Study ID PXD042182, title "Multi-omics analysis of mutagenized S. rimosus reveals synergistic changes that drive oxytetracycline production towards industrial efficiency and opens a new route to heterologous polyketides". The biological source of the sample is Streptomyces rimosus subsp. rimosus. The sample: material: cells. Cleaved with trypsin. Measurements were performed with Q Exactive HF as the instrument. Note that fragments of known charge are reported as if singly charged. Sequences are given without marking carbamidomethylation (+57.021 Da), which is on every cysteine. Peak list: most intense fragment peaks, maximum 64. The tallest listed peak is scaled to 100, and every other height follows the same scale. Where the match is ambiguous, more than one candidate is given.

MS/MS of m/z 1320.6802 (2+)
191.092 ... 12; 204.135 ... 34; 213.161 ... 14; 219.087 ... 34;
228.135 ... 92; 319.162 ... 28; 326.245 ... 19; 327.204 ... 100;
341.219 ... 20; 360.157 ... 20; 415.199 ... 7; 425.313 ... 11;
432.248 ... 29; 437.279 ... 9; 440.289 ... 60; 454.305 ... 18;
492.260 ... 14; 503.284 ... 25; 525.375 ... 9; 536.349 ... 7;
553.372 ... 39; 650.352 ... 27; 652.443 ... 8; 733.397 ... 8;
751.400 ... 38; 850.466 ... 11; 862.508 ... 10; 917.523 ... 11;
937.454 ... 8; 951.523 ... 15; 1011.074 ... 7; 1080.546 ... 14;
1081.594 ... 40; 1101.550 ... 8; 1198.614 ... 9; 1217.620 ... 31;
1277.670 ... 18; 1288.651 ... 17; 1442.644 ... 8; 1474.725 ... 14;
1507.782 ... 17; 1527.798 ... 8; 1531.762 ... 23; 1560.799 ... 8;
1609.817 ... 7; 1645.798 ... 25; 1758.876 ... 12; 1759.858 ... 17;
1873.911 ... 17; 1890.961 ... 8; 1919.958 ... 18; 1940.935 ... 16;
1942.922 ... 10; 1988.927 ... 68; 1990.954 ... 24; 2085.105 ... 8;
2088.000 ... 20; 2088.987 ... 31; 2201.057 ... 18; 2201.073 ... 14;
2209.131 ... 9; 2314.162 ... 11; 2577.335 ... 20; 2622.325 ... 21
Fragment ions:
mz,ion
204.135,y2
213.161,VL internal
228.135,b2
319.162,y3
326.245,VLL internal
327.204,b3
341.219,QVL internal
425.313,VLLV internal
432.248,y4
440.289,b4
454.305,QVLL internal
503.284,y5
525.375,a5
536.349,b5-NH3
553.372,b5
650.352,y6
652.443,b6
733.397,y7-H2O
751.400,y7
850.466,y8
937.454,y18(2+)
951.523,y9
1198.614,y23-NH3(2+)
1217.620,y11
1288.651,y12
1474.725,y14
1531.762,y15
1560.799,b15
1645.798,y16
1758.876,y17
1873.911,y18
1988.927,y19
2088.000,y20
2088.987,y20 13C
2201.073,y21
2209.131,b21
2314.162,y22
Peptide: VQVLLVDDLNGGEAHETVTFALDGK
Chance of being right: 0.99
Modifications: none | Chemical formula: C116H186N30O40 | Bond coverage: 21 of 24 | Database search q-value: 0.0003 | Protein match: Nucleoid-associated protein Lsr2 (lsr2, A0ABY3Z2Z2) | Position in protein: 10-34 | Species: Streptomyces rimosus | Residues the ladder does not order: V1-Q2, G12-E13, G24-K25